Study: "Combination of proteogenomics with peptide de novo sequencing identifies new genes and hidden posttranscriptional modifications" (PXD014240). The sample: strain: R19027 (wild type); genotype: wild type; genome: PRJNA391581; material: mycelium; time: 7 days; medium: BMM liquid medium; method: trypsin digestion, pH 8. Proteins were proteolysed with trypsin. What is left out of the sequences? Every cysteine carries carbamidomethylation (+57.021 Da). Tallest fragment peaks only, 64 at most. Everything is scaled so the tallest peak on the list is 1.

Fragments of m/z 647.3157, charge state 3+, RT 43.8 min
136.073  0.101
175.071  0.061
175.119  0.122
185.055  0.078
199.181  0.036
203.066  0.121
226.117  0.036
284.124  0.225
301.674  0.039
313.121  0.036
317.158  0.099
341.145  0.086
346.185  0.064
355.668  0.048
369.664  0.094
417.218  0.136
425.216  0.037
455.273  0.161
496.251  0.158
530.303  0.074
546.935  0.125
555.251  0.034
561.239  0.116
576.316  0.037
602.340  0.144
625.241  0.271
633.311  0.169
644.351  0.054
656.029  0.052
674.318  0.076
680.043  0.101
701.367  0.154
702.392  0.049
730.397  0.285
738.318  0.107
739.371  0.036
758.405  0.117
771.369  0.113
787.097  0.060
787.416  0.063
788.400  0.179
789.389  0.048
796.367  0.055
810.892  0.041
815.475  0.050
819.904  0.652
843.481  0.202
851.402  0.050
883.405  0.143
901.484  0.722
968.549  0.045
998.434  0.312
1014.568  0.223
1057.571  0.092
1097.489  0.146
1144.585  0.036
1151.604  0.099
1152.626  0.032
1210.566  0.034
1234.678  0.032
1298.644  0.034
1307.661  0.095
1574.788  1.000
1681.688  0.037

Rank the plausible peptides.
1) DSVPGADM[Oxidation]HILSGNLAGNR (near certain)

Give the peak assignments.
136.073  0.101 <?>
175.071  0.061 <a2>
175.119  0.122 <y1>
185.055  0.078 <b2-H2O>
199.181  0.036 <?>
203.066  0.121 <b2>
226.117  0.036 <internal-PGA>
284.124  0.225 <b3-H2O>
301.674  0.039 <?>
313.121  0.036 <?>
317.158  0.099 <?>
341.145  0.086 <internal-PGAD>
346.185  0.064 <y3>
355.668  0.048 <?>
369.664  0.094 <?>
417.218  0.136 <y4>
425.216  0.037 <?>
455.273  0.161 <?>
496.251  0.158 <?>
530.303  0.074 <y5>
546.935  0.125 <y16^3>
555.251  0.034 <?>
561.239  0.116 <?>
576.316  0.037 <y11^2>
602.340  0.144 <?>
625.241  0.271 <internal-PGADM[Oxidation]H>
633.311  0.169 <?>
644.351  0.054 <y6>
656.029  0.052 <?>
674.318  0.076 <?>
680.043  0.101 <?>
701.367  0.154 <y7>
702.392  0.049 <?>
730.397  0.285 <?>
738.318  0.107 <?>
739.371  0.036 <?>
758.405  0.117 <?>
771.369  0.113 <y15^2>
787.097  0.060 <?>
787.416  0.063 <?>
788.400  0.179 <y8>
789.389  0.048 <?>
796.367  0.055 <?>
810.892  0.041 <y16-H2O^2>
815.475  0.050 <?>
819.904  0.652 <y16^2>
843.481  0.202 <?>
851.402  0.050 <?>
883.405  0.143 <b18^2>
901.484  0.722 <y9>
968.549  0.045 <?>
998.434  0.312 <?>
1014.568  0.223 <y10>
1057.571  0.092 <?>
1097.489  0.146 <?>
1144.585  0.036 <?>
1151.604  0.099 <?>
1152.626  0.032 <?>
1210.566  0.034 <?>
1234.678  0.032 <?>
1298.644  0.034 <?>
1307.661  0.095 <?>
1574.788  1.000 <?>
1681.688  0.037 <?>
Probable co-eluting peptide: RAQVFQLVDSYHAYSR, charge 3, m/z 647.33; its peaks: 425.216 (y3), 455.273 (b4), 496.251 (y4), 602.340 (b5), 633.311 (y5), 730.397 (b6), 796.367 (y6), 843.481 (b7), 998.434 (y8), 1057.571 (b9)